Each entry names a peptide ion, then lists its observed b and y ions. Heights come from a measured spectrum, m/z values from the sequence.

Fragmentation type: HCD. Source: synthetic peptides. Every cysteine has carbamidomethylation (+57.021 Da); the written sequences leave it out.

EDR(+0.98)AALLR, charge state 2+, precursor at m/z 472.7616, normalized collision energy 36
• 175.119 = 390 (y1)
• 245.077 = 40 (b2)
• 288.203 = 280 (y2)
• 401.287 = 480 (y3)
• 402.162 = 20 (b3)
• 472.324 = 1000 (y4)
• 543.361 = 870 (y5)
• 700.446 = 20 (y6)

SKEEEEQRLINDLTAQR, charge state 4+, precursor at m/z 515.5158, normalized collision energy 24
• 175.119 = 10 (y1)
• 187.611 = 20 (y3^2+)
• 216.134 = 20 (b2)
• 238.135 = 80 (y4^2+)
• 294.677 = 10 (y5^2+)
• 303.178 = 60 (y2)
• 366.656 = 10 (b6^2+)
• 374.215 = 230 (y3)
• 452.897 = 10 (b11^3+)
• 475.262 = 760 (y4)
• 491.239 = 70 (b12^3+)
• 508.736 = 20 (b8^2+)
• 562.616 = 80 (b14^3+)
• 565.278 = 50 (b9^2+)
• 588.346 = 20 (y5)
• 621.820 = 110 (b10^2+)
• 678.841 = 60 (b11^2+)
• 703.373 = 10 (y6)
• 736.355 = 1000 (b12^2+)
• 792.897 = 110 (b13^2+)
• 843.421 = 10 (b14^2+)

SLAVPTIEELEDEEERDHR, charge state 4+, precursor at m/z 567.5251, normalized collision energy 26
• 175.119 = 40 (y1)
• 201.123 = 220 (b2)
• 272.160 = 280 (b3)
• 312.178 = 370 (y2)
• 371.229 = 250 (b4)
• 485.720 = 40 (y7^2+)
• 486.215 = 20 (y11^3+)
• 543.234 = 160 (y8^2+)
• 569.329 = 90 (b6)
• 607.755 = 400 (y9^2+)
• 632.957 = 1000 (y15^3+)
• 664.297 = 350 (y10^2+)
• 665.980 = 40 (y16^3+)
• 728.819 = 410 (y11^2+)
• 793.340 = 690 (y12^2+)
• 849.882 = 140 (y13^2+)
• 900.406 = 110 (y14^2+)
• 948.932 = 200 (y15^2+)

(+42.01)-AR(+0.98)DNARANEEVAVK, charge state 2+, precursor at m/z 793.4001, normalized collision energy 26
• 147.113 = 730 (y1)
• 246.181 = 500 (y2)
• 317.218 = 810 (y3)
• 416.287 = 410 (y4)
• 545.329 = 260 (y5)
• 585.760 = 280 (b10^2+)
• 635.295 = 350 (b11^2+)
• 670.813 = 350 (b12^2+)
• 736.876 = 130 (y13^2+)
• 788.415 = 320 (y7)
• 859.452 = 1000 (y8)
• 1041.471 = 120 (b9)
• 1170.513 = 320 (b10)
• 1269.582 = 160 (b11)
• 1340.619 = 390 (b12)
• 1439.687 = 290 (b13)

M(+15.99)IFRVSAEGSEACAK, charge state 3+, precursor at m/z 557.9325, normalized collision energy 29
• 147.113 = 50 (y1)
• 218.150 = 50 (y2)
• 261.127 = 100 (b2)
• 282.652 = 100 (b4^2+)
• 332.186 = 40 (b5^2+)
• 375.702 = 100 (b6^2+)
• 378.181 = 110 (y3)
• 449.218 = 170 (y4)
• 475.742 = 110 (b8^2+)
• 564.296 = 30 (b4)
• 578.260 = 140 (y5)
• 632.801 = 50 (y12^2+)
• 665.292 = 170 (y6)
• 706.335 = 1000 (y13^2+)
• 722.314 = 640 (y7)
• 762.877 = 230 (y14^2+)
• 821.434 = 190 (b7)
• 851.356 = 210 (y8)
• 922.393 = 150 (y9)
• 950.476 = 60 (b8)
• 1007.498 = 50 (b9)
• 1009.425 = 40 (y10)

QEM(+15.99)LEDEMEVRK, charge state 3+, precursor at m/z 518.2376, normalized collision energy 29
• 147.113 = 60 (y1)
• 258.108 = 40 (b2)
• 266.166 = 40 (y4^2+)
• 303.214 = 90 (y2)
• 331.686 = 290 (y5^2+)
• 396.208 = 260 (y6^2+)
• 402.282 = 300 (y3)
• 405.144 = 20 (b3)
• 453.721 = 430 (y7^2+)
• 518.242 = 1000 (y8^2+)
• 531.325 = 650 (y4)
• 574.784 = 920 (y9^2+)
• 647.271 = 20 (b5)
• 648.302 = 360 (y10^2+)
• 662.365 = 430 (y5)
• 703.800 = 100 (b11^2+)
• 712.823 = 100 (y11^2+)
• 762.297 = 40 (b6)
• 791.408 = 130 (y6)
• 891.340 = 50 (b7)
• 906.435 = 260 (y7)
• 1035.478 = 80 (y8)
• 1148.562 = 20 (y9)

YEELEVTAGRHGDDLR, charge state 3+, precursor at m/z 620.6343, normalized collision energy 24
• 288.203 = 260 (y2)
• 293.113 = 360 (b2)
• 403.230 = 20 (y3)
• 422.156 = 170 (b3)
• 463.234 = 40 (y8^2+)
• 498.752 = 50 (y9^2+)
• 535.240 = 50 (b4)
• 549.276 = 180 (y10^2+)
• 575.278 = 20 (y5)
• 598.810 = 240 (y11^2+)
• 643.312 = 10 (b11^2+)
• 663.331 = 380 (y12^2+)
• 712.337 = 10 (y6)
• 719.873 = 350 (y13^2+)
• 729.336 = 10 (b13^2+)
• 763.351 = 10 (b6)
• 784.395 = 1000 (y14^2+)
• 786.850 = 300 (b14^2+)
• 848.916 = 190 (y15^2+)

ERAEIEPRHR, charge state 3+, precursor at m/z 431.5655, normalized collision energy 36
• 175.119 = 720 (y1)
• 283.169 = 1000 (y4^2+)
• 286.151 = 50 (b2)
• 312.178 = 140 (y2)
• 357.188 = 50 (b3)
• 404.233 = 110 (y6^2+)
• 468.754 = 40 (y7^2+)
• 486.231 = 350 (b4)
• 491.259 = 100 (b8^2+)
• 504.273 = 140 (y8^2+)
• 599.315 = 200 (b5)
• 728.357 = 260 (b6)

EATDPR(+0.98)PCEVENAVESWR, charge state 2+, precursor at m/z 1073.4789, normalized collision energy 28
• 175.119 = 30 (y1)
• 201.087 = 30 (b2)
• 361.198 = 20 (y2)
• 417.162 = 70 (b4)
• 448.230 = 80 (y3)
• 577.273 = 100 (y4)
• 671.299 = 40 (b6)
• 676.341 = 60 (y5)
• 738.333 = 350 (y12^2+)
• 747.378 = 50 (y6)
• 861.421 = 60 (y7)
• 865.402 = 250 (y14^2+)
• 922.915 = 20 (y15^2+)
• 973.439 = 10 (y16^2+)
• 990.464 = 110 (y8)
• 1089.532 = 90 (y9)
• 1218.575 = 50 (y10)
• 1378.606 = 40 (y11)
• 1475.658 = 1000 (y12)
• 1729.796 = 10 (y14)

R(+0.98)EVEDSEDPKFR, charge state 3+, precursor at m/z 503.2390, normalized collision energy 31
• 175.119 = 60 (y1)
• 274.171 = 1000 (y4^2+)
• 287.135 = 20 (b2)
• 322.187 = 140 (y2)
• 331.685 = 40 (y5^2+)
• 386.203 = 10 (b3)
• 396.206 = 20 (y6^2+)
• 439.722 = 230 (y7^2+)
• 450.282 = 130 (y3)
• 497.235 = 350 (y8^2+)
• 547.335 = 570 (y4)
• 561.757 = 490 (y9^2+)
• 611.291 = 410 (y10^2+)
• 662.362 = 90 (y5)
• 667.299 = 40 (b11^2+)
• 675.812 = 60 (y11^2+)
• 791.405 = 40 (y6)
• 878.437 = 60 (y7)
• 993.464 = 110 (y8)
• 1122.506 = 40 (y9)

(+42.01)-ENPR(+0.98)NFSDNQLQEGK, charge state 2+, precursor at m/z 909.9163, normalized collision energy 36
• 147.113 = 510 (y1)
• 204.134 = 880 (y2)
• 286.103 = 580 (b2)
• 333.177 = 780 (y3)
• 461.235 = 700 (y4)
• 574.320 = 700 (y5)
• 816.421 = 570 (y7)
• 931.448 = 200 (y8)
• 1018.480 = 1000 (y9)
• 1165.548 = 710 (y10)
• 1279.591 = 880 (y11)

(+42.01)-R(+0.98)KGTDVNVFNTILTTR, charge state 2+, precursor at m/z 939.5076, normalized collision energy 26
• 175.119 = 30 (y1)
• 200.103 = 150 (b1)
• 377.214 = 100 (y3)
• 385.219 = 20 (b3)
• 486.267 = 30 (b4)
• 490.298 = 90 (y4)
• 601.294 = 100 (b5)
• 704.430 = 60 (y6)
• 818.473 = 70 (y7)
• 839.960 = 1000 (y15^2+)
• 965.541 = 200 (y8)
• 1064.610 = 30 (y9)
• 1178.653 = 200 (y10)
• 1277.721 = 160 (y11)
• 1392.748 = 60 (y12)
• 1493.796 = 40 (y13)
• 1550.817 = 180 (y14)
• 1678.912 = 70 (y15)

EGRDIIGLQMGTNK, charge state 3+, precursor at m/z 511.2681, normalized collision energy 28
• 147.113 = 40 (y1)
• 261.156 = 130 (y2)
• 339.666 = 30 (y6^2+)
• 362.203 = 150 (y3)
• 371.198 = 50 (b7^2+)
• 419.225 = 590 (y4)
• 427.740 = 60 (b8^2+)
• 458.199 = 150 (b4)
• 491.769 = 60 (b9^2+)
• 550.265 = 790 (y5)
• 571.283 = 480 (b5)
• 678.324 = 540 (y6)
• 684.367 = 350 (b6)
• 741.389 = 1000 (b7)
• 791.408 = 60 (y7)
• 848.429 = 420 (y8)
• 854.473 = 340 (b8)
• 982.532 = 150 (b9)